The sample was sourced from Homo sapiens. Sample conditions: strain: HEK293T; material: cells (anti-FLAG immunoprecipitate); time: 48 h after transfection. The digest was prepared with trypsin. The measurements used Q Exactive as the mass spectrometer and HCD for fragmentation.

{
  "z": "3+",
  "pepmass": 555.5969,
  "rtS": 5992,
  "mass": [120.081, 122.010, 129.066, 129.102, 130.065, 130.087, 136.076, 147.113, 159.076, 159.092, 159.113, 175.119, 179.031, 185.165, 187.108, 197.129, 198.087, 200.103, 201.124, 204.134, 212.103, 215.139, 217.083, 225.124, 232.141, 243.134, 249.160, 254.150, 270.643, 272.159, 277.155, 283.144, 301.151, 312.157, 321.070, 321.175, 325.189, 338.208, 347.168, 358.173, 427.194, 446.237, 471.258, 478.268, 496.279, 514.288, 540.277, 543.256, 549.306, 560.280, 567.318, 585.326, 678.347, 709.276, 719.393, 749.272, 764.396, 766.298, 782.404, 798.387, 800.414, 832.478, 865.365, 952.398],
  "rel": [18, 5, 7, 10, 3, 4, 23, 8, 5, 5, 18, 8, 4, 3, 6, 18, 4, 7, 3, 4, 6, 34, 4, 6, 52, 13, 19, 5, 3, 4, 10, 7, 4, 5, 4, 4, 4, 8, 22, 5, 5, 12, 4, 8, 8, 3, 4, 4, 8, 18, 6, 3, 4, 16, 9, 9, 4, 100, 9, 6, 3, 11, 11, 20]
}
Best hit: EILGTAQSVGC(mmts)NVDGR
ID confidence: secure, 99%
Next best: -
Modified residues: methylthio (MMTS) blocking on C11; Formula: C66H113N21O25S2; Mass error: +1.8 ppm; Share of listed intensity explained: 63%; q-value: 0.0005; Source protein: Large ribosomal subunit protein uL11 (RPL12, P30050); Position in protein: 131-146; Organism: Homo sapiens; Residues whose order the peaks leave open: E1-I2, L3-T5
Labelled peaks:
* 766.298 = y(7)
* 232.141 = y(2)
* 215.139 = a(2)
* 347.168 = y(3)
* 952.398 = y(9)
* 159.113 = internal SV-28
* 560.280 = y(5)
* 709.276 = y(6)
* 243.134 = b(2)
* 446.237 = y(4)
* 865.365 = y(8)
* 749.272 = y(7)-17
* 782.404 = b(8)-18
* 175.119 = y(1)
* 338.208 = b(3)-18
* 496.279 = b(5)-18
* 200.103 = internal AQ
* 225.124 = b(2)-18
* 567.318 = b(6)-18
* 187.108 = internal SV
* 254.150 = internal LGT-18
* 358.173 = internal GTAQ
* 159.076 = internal GT
* 543.256 = y(5)-17
* 321.070 = internal GC(mmts)N
* 301.151 = internal TAQ
* 272.159 = internal LGT
* 514.288 = b(5)
* 585.326 = b(6)
* 800.414 = b(8)